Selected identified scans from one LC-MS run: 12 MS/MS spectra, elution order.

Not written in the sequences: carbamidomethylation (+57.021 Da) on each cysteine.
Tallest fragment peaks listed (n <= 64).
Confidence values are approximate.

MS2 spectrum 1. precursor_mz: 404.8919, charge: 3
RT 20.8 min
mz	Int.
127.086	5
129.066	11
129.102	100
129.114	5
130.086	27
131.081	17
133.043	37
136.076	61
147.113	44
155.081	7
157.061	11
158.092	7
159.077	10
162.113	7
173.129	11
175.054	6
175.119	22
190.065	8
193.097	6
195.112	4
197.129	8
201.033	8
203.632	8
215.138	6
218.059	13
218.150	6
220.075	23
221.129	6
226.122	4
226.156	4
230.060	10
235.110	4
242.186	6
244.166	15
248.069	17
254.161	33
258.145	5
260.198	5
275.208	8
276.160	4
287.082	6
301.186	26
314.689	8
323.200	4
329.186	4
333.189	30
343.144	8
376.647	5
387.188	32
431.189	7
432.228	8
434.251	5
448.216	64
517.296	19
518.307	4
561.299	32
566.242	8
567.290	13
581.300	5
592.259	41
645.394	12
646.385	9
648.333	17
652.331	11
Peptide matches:
  RPPTDEEIKK	0.90
Matched intensity: 26% | Bonds covered: 4 of 9 | Order not fixed by the main ion series: R1-P2, P3-D5, E6-I8
Peaks accounted for: 129.102 y1-H2O, 129.114 a1, 130.086 y1-NH3, 147.113 y1, 254.161 b2, 275.208 y2, 314.689 y5-H2O²⁺, 434.251 b4-H2O, 567.290 b5, 646.385 y5

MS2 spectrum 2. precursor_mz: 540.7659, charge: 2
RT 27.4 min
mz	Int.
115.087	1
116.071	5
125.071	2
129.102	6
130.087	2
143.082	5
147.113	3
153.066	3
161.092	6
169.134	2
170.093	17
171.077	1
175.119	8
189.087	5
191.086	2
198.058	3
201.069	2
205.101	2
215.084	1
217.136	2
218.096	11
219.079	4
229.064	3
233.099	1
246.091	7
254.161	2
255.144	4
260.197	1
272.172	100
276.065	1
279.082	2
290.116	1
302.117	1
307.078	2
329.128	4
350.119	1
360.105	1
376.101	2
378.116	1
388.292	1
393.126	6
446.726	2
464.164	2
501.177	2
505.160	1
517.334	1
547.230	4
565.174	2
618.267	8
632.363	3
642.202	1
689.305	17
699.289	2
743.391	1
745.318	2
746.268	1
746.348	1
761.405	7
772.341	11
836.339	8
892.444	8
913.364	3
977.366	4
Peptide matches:
  STMEDEKLK	0.90
Matched intensity: 15% | Bonds covered: 7 of 8 | Protein's organism: Bombyx mori | Order not fixed by the main ion series: S1-T2
Peaks accounted for: 129.102 y1-H2O, 130.087 y1-NH3, 147.113 y1, 161.092 a2, 171.077 b2-H2O, 189.087 b2, 260.197 y2, 302.117 b3-H2O, 388.292 y3, 446.726 y7²⁺, 517.334 y4, 632.363 y5, 743.391 y6-H2O, 761.405 y6, 892.444 y7

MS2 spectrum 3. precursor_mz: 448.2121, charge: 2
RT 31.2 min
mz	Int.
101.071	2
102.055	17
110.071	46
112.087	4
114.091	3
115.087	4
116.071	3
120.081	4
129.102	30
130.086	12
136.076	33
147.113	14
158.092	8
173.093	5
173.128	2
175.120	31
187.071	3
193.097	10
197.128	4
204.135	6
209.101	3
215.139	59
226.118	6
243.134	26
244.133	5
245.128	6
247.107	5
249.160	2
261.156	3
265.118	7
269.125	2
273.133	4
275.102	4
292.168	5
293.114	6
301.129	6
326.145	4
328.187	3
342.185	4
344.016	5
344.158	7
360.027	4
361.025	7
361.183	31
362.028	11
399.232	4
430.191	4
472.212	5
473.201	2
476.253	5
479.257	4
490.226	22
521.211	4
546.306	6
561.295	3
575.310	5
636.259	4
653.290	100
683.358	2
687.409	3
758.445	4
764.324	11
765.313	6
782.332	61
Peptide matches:
  IEYEGER	0.99
Matched intensity: 62% | Bonds covered: 5 of 6 | Order not fixed by the main ion series: G5-E6
Peaks accounted for: 102.055 imm E, 112.087 imm R-NH3, 136.076 imm Y, 158.092 y1-NH3, 175.120 y1, 187.071 int EG, 215.139 a2, 243.134 b2, 265.118 int EY-CO, 275.102 int EY-H2O, 293.114 int EY, 344.158 y3-NH3, 361.183 y3, 472.212 y4-H2O, 473.201 y4-NH3, 490.226 y4, 636.259 y5-NH3, 653.290 y5, 764.324 y6-H2O, 765.313 y6-NH3, 782.332 y6

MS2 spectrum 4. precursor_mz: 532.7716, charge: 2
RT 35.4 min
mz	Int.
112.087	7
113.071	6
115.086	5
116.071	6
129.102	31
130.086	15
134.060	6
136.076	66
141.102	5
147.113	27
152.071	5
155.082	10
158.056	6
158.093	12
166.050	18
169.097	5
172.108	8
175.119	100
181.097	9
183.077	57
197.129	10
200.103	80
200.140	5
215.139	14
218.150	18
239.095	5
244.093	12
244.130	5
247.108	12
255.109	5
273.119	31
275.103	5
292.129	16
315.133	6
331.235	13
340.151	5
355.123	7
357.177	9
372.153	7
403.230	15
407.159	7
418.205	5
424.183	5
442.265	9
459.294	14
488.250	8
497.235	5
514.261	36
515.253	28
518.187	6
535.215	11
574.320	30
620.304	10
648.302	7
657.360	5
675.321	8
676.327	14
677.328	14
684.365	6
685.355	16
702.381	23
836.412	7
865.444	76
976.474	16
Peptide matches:
  AQYQDQLAK	0.99
Matched intensity: 55% | Bonds covered: 7 of 8 | Protein's organism: Bombyx mori | Order not fixed by the main ion series: A1-Q2
Peaks accounted for: 129.102 y1-H2O, 130.086 y1-NH3, 136.076 imm Y, 147.113 y1, 172.108 a2, 183.077 b2-NH3, 200.103 b2, 200.140 y2-H2O, 218.150 y2, 244.093 int QD, 292.129 int QY, 331.235 y3, 357.177 int DQL, 372.153 int QDQ, 407.159 int YQD, 442.265 y4-NH3, 459.294 y4, 488.250 y8-H2O²⁺, 535.215 int QYQD, 574.320 y5, 684.365 y6-H2O, 685.355 y6-NH3, 702.381 y6, 865.444 y7, 976.474 y8-NH3

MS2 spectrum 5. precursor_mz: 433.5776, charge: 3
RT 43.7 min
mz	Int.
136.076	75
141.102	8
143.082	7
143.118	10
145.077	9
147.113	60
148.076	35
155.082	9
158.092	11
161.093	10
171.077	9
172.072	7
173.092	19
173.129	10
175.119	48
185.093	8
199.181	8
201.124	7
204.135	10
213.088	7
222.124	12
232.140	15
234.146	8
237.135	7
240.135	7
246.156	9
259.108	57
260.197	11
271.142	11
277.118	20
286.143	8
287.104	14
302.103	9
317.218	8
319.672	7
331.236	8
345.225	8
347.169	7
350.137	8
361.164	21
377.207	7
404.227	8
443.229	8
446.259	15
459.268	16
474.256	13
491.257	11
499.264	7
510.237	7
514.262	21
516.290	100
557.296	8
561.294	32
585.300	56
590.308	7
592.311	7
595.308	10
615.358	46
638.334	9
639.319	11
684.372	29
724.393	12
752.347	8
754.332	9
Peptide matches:
  KQDAAAVVGNVAR	0.99
Matched intensity: 35% | Bonds covered: 9 of 12 | Order not fixed by the main ion series: K1-A4
Peaks accounted for: 158.092 y1-NH3, 175.119 y1, 240.135 b2-NH3, 246.156 y2, 271.142 int VGN, 345.225 y3, 443.229 b4, 459.268 y4, 499.264 y5-NH3, 514.262 b5, 516.290 y5, 585.300 b6, 615.358 y6, 684.372 b7

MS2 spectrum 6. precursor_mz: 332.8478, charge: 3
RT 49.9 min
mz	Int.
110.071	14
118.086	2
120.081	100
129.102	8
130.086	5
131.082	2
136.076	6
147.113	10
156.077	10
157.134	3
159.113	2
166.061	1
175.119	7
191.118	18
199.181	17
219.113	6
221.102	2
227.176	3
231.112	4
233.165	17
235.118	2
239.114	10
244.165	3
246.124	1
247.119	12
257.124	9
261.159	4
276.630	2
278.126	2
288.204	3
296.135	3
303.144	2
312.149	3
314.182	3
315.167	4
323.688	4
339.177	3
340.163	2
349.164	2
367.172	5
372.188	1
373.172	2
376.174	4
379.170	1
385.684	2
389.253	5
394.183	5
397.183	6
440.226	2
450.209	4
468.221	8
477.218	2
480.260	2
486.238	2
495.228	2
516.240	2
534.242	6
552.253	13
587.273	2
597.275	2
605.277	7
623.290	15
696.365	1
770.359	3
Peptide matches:
  ILFAGTHTH	0.99
Matched intensity: 70% | Bonds covered: 7 of 8 | Protein's organism: Bombyx mori | Order not fixed by the main ion series: none
Peaks accounted for: 110.071 imm H, 120.081 imm F, 156.077 y1, 191.118 int FA-CO, 199.181 a2, 219.113 int FA, 227.176 b2, 233.165 int LF-CO, 239.114 y2-H2O, 257.124 y2, 261.159 int LF, 276.630 y5²⁺, 278.126 int GTH-H2O, 296.135 int GTH, 303.144 y6-H2O²⁺, 312.149 y6²⁺, 340.163 int THT, 367.172 int AGTH, 376.174 y3-H2O, 385.684 y7²⁺, 394.183 y3, 397.183 int GTHT, 477.218 y4-H2O, 495.228 y4, 534.242 y5-H2O, 552.253 y5, 605.277 y6-H2O, 623.290 y6, 770.359 y7

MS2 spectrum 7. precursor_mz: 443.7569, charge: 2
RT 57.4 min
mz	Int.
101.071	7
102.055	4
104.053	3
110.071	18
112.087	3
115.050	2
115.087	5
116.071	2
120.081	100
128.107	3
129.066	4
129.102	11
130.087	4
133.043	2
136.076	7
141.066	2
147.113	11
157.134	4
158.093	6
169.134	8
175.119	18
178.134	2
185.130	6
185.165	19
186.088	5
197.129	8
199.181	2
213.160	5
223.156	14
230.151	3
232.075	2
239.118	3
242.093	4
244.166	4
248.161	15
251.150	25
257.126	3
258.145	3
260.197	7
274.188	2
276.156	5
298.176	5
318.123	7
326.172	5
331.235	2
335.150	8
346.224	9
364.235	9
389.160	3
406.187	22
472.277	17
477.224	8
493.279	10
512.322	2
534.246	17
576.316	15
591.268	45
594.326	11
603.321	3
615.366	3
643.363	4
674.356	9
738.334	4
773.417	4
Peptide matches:
  LVAMPVEK	0.90
Matched intensity: 17% | Bonds covered: 6 of 7 | Protein's organism: Bombyx mori | Order not fixed by the main ion series: P5-V6
Peaks accounted for: 102.055 imm E, 104.053 imm M, 129.102 y1-H2O, 130.087 y1-NH3, 147.113 y1, 185.165 a2, 213.160 b2, 258.145 y2-H2O, 276.156 y2, 472.277 y4, 603.321 y5, 674.356 y6, 773.417 y7
Further peaks fit a co-eluting peptide: HLIETFGGAACR/3 at m/z 444.56, with 175.119 y1, 251.150 b2, 335.150 y2, 364.235 b3, 406.187 y3, 477.224 y4, 493.279 b4, 534.246 y5, 591.268 y6, 594.326 b5, 738.334 y7

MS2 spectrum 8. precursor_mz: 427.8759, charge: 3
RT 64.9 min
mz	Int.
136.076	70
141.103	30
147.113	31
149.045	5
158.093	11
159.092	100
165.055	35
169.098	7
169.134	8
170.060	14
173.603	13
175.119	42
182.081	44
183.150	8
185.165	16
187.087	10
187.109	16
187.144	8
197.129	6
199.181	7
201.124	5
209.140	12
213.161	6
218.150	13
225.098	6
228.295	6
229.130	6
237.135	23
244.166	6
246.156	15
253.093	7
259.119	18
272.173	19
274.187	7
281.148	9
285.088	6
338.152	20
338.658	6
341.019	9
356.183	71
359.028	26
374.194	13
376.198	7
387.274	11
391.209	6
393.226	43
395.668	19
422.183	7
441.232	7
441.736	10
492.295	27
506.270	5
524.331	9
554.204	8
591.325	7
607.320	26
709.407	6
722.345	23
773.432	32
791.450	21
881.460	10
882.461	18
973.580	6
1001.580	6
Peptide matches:
  HVHWDDVFAR	0.99
Matched intensity: 42% | Bonds covered: 8 of 9 | Order not fixed by the main ion series: H1-V2
Peaks accounted for: 158.093 y1-NH3, 159.092 imm W, 175.119 y1, 209.140 a2, 229.130 y2-NH3, 237.135 b2, 246.156 y2, 338.152 b5²⁺, 356.183 b3-H2O, 374.194 b3, 376.198 y3-NH3, 393.226 y3, 395.668 b6²⁺, 492.295 y4, 554.204 int HWDD, 607.320 y5, 722.345 y6

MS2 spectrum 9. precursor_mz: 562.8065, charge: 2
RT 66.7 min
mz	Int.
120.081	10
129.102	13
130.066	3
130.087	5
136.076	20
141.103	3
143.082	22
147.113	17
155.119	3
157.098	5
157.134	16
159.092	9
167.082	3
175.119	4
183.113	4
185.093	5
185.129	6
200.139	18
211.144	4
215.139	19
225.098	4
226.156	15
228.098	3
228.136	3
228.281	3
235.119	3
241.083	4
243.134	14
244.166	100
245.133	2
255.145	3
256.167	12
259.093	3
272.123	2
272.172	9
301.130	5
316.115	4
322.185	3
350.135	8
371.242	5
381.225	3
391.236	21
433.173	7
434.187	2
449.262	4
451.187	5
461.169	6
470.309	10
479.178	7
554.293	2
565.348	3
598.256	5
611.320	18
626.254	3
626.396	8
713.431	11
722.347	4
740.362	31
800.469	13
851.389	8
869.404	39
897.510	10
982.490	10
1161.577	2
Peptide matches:
  (+42.01)-ANPSSGVVVPR	0.90
Matched intensity: 13% | Bonds covered: 8 of 10 | Protein's organism: Bombyx mori | Order not fixed by the main ion series: A1-N2, G6-V7
Peaks accounted for: 175.119 y1, 228.098 b2, 255.145 y2-NH3, 272.172 y2, 371.242 y3, 449.262 y9²⁺, 470.309 y4, 554.293 prec-NH3²⁺, 626.396 y6, 713.431 y7, 800.469 y8, 897.510 y9
Further peaks fit a co-eluting peptide: AAIEEGYFPK/2 at m/z 562.78, with 143.082 b2, 147.113 y1, 244.166 y2, 256.167 b3, 391.236 y3, 611.320 y5, 740.362 y6, 869.404 y7, 982.490 y8

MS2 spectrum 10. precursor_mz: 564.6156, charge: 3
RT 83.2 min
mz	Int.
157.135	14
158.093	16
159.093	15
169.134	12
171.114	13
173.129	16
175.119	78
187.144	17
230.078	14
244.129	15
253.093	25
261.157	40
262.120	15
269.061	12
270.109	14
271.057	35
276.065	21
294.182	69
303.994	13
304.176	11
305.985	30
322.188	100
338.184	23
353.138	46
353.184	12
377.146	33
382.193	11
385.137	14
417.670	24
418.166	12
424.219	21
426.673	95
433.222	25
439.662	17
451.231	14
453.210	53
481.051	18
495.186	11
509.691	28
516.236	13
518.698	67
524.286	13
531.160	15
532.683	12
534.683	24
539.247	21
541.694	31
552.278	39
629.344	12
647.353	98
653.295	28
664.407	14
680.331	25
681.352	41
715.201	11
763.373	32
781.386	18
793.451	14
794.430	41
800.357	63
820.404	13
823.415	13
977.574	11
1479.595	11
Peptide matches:
  IGCPGDDALEKEFLK	0.90
Matched intensity: 5% | Bonds covered: 5 of 14 | Protein's organism: Bombyx mori | Order not fixed by the main ion series: I1-G2, P4-D7, A8-L9, K11-K15
Peaks accounted for: 171.114 b2, 664.407 y5, 681.352 y12²⁺, 793.451 y6, 977.574 y8
Further peaks fit a co-eluting peptide: SLHDVQTLFNDYNK/3 at m/z 565.28, with 261.157 y2, 338.184 b3, 424.219 y3, 453.210 b4, 539.247 y4, 552.278 b5, 653.295 y5, 781.386 b7, 800.357 y6

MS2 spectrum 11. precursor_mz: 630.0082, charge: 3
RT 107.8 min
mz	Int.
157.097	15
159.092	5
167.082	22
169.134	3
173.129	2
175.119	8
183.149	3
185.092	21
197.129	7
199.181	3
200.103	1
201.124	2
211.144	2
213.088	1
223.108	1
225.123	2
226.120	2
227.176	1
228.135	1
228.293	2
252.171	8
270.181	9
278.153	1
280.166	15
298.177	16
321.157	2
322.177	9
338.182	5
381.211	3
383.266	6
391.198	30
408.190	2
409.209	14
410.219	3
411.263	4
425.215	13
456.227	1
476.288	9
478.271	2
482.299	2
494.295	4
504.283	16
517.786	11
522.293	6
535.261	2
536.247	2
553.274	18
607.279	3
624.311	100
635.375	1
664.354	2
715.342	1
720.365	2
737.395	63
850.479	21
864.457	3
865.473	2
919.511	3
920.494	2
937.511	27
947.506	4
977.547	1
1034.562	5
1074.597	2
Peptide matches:
  VPDKPNYPLSLWSIMK	0.90
Matched intensity: 5% | Bonds covered: 7 of 15 | Order not fixed by the main ion series: V1-P2, D3-Y7, S10-L11, S13-I14, M15-K16
Peaks accounted for: 159.092 imm W, 169.134 a2, 197.129 b2, 278.153 y2, 456.227 b8²⁺, 478.271 y4, 664.354 y5, 864.457 y7, 977.547 y8, 1074.597 y9

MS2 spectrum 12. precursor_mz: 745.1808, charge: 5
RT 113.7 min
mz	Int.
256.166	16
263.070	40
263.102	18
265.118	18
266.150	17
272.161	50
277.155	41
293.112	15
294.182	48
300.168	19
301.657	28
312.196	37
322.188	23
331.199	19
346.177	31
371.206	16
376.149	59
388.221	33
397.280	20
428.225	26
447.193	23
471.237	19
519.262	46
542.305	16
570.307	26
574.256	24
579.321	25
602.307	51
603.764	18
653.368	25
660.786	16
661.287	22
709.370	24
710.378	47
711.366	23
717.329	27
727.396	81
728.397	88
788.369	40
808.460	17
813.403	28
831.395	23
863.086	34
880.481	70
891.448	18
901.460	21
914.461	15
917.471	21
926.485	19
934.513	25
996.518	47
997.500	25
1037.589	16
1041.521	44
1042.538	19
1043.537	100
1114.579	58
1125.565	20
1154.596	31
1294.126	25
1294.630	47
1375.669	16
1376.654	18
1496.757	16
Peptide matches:
  YLSLAYPTIIPYDHNDHIVDNLLDICHVLER	0.90
Matched intensity: 21% | Bonds covered: 10 of 30 | Protein's organism: Bombyx mori | Order not fixed by the main ion series: Y1-L2, S3-Y6, P7-I10, P11-H17, I18-V19, D20-L22, H27-R31
Peaks accounted for: 277.155 b2, 346.177 b3-H2O, 570.307 y14³⁺, 653.368 y5, 711.366 b6, 813.403 y6, 863.086 y21³⁺, 891.448 b8-H2O, 926.485 y7, 1041.521 y8, 1154.596 y9, 1294.126 y21²⁺, 1294.630 y21²⁺+i, 1496.757 y12

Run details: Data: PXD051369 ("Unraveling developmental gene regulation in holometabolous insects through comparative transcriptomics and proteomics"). The sample was sourced from Bombyx mori. Sample details: material: whole animal; time: egg, freshly laid (white); stage: egg. Enzymatic digestion was performed using trypsin. Instrument: Orbitrap Exploris 480, HCD.